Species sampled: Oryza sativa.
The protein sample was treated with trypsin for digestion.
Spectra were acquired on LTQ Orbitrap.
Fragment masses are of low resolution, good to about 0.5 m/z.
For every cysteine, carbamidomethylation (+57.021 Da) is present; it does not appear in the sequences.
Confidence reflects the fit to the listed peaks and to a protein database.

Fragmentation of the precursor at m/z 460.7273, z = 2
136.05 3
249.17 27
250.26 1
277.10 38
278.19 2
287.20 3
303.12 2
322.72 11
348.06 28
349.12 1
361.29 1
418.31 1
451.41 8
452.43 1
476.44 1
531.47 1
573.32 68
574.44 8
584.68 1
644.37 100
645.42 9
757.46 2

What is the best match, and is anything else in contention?
YLAPDADR
ID confidence: 0.99

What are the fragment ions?
y3 361.29, y5 573.32, y5^2+ 287.20, y6 644.37, y6^2+ 322.72, b2 277.10, b3 348.06, a2 249.17, y5 isotope 574.44, y6 isotope 645.42

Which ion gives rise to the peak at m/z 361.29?
The annotation at m/z 361.29 is y3, which stands for the last 3 residues (ADR), charge 1+.

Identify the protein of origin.
ubiquitinyl hydrolase 1 (LOC_Os11g36470, Q2R2A3), residues 430 to 437; number of other genes with the same peptide: 4.

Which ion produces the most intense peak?
m/z 644.37, ion y6, the last 6 residues (APDADR), charge 1+.

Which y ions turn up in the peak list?
y3, y5 and y6.